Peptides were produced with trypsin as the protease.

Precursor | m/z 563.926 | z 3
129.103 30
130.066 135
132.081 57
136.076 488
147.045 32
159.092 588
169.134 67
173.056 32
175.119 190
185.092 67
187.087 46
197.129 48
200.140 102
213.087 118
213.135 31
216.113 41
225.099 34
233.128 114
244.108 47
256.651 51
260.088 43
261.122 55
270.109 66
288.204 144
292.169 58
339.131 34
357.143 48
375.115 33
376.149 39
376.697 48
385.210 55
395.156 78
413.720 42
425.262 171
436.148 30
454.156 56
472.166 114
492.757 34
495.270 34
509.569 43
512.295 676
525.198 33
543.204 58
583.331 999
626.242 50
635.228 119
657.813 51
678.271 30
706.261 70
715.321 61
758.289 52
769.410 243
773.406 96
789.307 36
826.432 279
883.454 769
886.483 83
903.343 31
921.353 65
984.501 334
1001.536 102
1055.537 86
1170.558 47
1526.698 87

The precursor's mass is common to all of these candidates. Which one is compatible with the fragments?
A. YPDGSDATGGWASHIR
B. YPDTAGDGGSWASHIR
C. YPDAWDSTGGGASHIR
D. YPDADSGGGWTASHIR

A fits best. A count of matched b and y ions gives 25 for A, 16 for B, 13 for C and 16 for D.

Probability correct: 99%
Fragment assignments: imm. Y = 136.076, imm. W = 159.092, internal DG = 173.056, y1 = 175.119, internal PD-CO = 185.092, internal PD = 213.087, y3^2 = 213.135, internal GW-CO = 216.113, internal SH = 225.099, a2 = 233.128, internal GW = 244.108, y4^2 = 256.651, internal DGS = 260.088, b2 = 261.122, internal PDG = 270.109, y2 = 288.204, y5^2 = 292.169, internal PDGS = 357.143, internal DGSD = 375.115, b3 = 376.149, y6-NH3^2 = 376.697, y6^2 = 385.210, y7^2 = 413.720, y3 = 425.262, internal PDGSD = 472.166, y9^2 = 492.757, y4-NH3 = 495.270, y15^3 = 509.569, y4 = 512.295, internal PDGSDA = 543.204, y5 = 583.331, b6 = 635.228, y13^2 = 657.813, a7 = 678.271, b7 = 706.261, y14^2 = 715.321, y6 = 769.410, b8-H2O = 789.307, y7 = 826.432, y8 = 883.454, b10-H2O = 903.343, b10 = 921.353, y9 = 984.501, y10 = 1055.537, y11 = 1170.558, y15 = 1526.698